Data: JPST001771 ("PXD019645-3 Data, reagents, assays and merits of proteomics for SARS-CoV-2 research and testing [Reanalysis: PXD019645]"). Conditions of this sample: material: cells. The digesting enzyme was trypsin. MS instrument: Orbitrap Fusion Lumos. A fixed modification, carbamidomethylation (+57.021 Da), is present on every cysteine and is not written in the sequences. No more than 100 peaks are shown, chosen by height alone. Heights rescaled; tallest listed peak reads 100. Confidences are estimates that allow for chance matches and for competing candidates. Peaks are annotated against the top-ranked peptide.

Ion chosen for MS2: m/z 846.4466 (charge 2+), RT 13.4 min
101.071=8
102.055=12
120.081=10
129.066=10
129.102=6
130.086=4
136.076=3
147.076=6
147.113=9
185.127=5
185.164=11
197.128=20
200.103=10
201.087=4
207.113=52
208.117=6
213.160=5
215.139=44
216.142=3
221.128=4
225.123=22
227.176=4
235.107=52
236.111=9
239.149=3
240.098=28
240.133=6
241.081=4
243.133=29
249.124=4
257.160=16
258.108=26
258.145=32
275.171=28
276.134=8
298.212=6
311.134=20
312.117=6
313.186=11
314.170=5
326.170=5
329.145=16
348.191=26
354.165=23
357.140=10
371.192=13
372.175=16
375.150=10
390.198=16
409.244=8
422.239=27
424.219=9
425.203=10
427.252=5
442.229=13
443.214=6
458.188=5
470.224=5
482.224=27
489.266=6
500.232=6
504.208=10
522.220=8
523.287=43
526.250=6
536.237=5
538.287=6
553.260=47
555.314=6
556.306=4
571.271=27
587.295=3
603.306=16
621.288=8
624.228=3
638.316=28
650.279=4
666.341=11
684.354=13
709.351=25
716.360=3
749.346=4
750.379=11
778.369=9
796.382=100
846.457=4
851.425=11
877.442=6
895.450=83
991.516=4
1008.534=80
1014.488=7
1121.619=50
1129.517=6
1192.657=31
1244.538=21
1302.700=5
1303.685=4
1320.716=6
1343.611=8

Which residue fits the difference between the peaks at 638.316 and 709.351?
They sit 71.035 apart, and that matches alanine (A) (residue mass 71.037).

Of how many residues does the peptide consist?
Length: 15 residues.

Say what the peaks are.
y1 +K at 147.113, y2 +Q at 275.171, y3 +F at 422.239, y4 +T at 523.287, y5 +D at 638.316, y6 +A at 709.351, y7 +S at 796.382, y8 +V at 895.450, y9 +L at 1008.534, y10 +L at 1121.619, y11 +A at 1192.657, y12 +Q at 1320.716, b2 +EL at 243.133, b3 +E at 372.175, b4 +Q at 500.232, b5 +A at 571.271, b6 +L at 684.354, y1-H2O at 129.102, y1-NH3 at 130.086, y2-H2O at 257.160, y2-NH3 at 258.145, y5-NH3 at 621.288, y7-H2O at 778.369, y8-H2O at 877.442, y9-NH3 at 991.516, y12-H2O at 1302.700, y12-NH3 at 1303.685, b2-H2O at 225.123, b3-H2O at 354.165, b4-H2O at 482.224, b5-H2O at 553.260, b6-H2O at 666.341, a1 at 102.055, a2 at 215.139, int. AL at 185.127, int. LV-CO at 185.164, int. QA at 200.103, int. LV at 213.160, int. TF-CO at 221.128, int. LL at 227.176, int. EQ-H2O at 240.098, int. TF at 249.124, int. EQ at 258.108, int. FQ at 276.134, int. ALL at 298.212, int. EQA-H2O at 311.134, int. QAL at 313.186, int. EQA at 329.145, int. LEQ at 371.192, int. SADT at 375.150, int. LEQA at 442.229, imm Q at 101.071, imm F at 120.081, a2 isotope at 216.142

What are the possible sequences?
ELEQALLVSADTFQK - 0.99

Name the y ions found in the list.
y1, y2, y3, y4, y5, y6, y7, y8, y9, y10, y11 and y12.

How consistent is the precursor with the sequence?
m/z (calc) = 846.4462; error = +0.5 ppm.